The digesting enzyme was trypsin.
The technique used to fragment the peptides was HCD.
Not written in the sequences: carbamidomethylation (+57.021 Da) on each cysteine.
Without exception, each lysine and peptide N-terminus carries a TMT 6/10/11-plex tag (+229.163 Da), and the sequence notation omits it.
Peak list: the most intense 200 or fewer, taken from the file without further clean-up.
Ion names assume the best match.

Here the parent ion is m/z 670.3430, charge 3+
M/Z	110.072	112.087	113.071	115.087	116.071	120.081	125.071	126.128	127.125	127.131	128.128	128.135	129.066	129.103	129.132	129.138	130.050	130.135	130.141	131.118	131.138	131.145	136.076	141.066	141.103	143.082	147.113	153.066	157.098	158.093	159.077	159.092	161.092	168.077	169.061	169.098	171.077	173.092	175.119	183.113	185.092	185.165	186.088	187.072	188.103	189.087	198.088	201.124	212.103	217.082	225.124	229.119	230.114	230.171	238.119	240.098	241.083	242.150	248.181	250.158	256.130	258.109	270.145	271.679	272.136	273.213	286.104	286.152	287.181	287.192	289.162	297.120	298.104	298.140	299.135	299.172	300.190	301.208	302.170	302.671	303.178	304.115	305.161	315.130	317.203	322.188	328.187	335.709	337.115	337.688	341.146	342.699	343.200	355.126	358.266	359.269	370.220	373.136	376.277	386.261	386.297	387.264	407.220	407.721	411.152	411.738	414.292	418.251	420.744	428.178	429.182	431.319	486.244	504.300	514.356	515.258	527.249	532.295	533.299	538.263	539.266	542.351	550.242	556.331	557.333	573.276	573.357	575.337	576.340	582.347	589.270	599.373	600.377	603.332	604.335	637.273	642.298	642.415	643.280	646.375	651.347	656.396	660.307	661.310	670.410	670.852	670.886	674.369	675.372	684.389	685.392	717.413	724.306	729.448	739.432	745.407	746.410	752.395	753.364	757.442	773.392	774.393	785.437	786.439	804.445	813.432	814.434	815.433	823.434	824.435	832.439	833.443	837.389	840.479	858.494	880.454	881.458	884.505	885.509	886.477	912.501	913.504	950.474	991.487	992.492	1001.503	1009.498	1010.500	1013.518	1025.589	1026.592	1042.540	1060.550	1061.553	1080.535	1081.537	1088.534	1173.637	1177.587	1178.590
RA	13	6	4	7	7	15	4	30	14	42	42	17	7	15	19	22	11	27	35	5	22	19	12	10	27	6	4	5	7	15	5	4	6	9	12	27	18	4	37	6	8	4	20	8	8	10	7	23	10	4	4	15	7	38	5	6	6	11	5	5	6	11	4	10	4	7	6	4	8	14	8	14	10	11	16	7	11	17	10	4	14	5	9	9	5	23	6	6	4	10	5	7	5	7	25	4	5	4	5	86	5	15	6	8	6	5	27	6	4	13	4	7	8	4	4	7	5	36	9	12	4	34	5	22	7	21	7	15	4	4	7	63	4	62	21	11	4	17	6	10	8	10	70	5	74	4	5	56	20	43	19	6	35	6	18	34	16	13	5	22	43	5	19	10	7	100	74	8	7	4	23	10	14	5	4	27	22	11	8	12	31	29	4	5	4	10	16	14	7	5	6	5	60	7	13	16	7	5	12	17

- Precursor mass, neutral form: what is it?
  2008.007 Da = 3 × (m/z − 1.00728).

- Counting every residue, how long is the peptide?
  18 residues in total.

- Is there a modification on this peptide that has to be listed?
  No.

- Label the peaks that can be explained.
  [(175.119, "y1 +R"), (322.188, "y2 +F"), (538.263, "y4 +SE"), (651.347, "y5 +I"), (752.395, "y6 +T"), (823.434, "y7 +A"), (880.454, "y8 +G"), (1009.498, "y9 +E"), (1080.535, "y10 +A"), (1177.587, "y11 +P"), (317.203, "b1 +S"), (418.251, "b2 +T"), (532.295, "b3 +N"), (603.332, "b4 +A"), (674.369, "b5 +A"), (745.407, "b6 +A"), (832.439, "b7 +S"), (158.093, "y1-NH3"), (305.161, "y2-NH3"), (991.487, "y9-H2O"), (504.300, "a3"), (575.337, "a4"), (646.375, "a5"), (717.413, "a6"), (804.445, "a7"), (212.103, "int(AAS-H2O)"), (230.114, "int(AAS)"), (238.119, "int(ASP-H2O)"), (240.098, "int(AEG-H2O)"), (256.130, "int(ASP)"), (258.109, "int(AEG)"), (298.140, "int(PAE)"), (302.170, "int(TIS)"), (343.200, "int(GATI)"), (527.249, "int(PAEGAT)"), (112.087, "imm(R-NH3)"), (120.081, "imm(F)"), (230.171, "intact tag"), (126.128, "reporter ion"), (127.125, "reporter ion"), (127.131, "reporter ion"), (128.128, "reporter ion"), (128.135, "reporter ion"), (129.132, "reporter ion"), (129.138, "reporter ion"), (130.135, "reporter ion"), (130.141, "reporter ion"), (131.138, "reporter ion"), (131.145, "reporter ion"), (533.299, "b3 M+1"), (539.266, "y4 M+1"), (576.340, "a4 M+1"), (604.335, "b4 M+1"), (675.372, "b5 M+1"), (746.410, "b6 M+1"), (824.435, "y7 M+1"), (833.443, "b7 M+1"), (881.458, "y8 M+1"), (992.492, "y9-H2O M+1"), (1010.500, "y9 M+1"), (1081.537, "y10 M+1")]

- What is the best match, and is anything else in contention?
  1. STNAAASPAEGATISEFR (99%)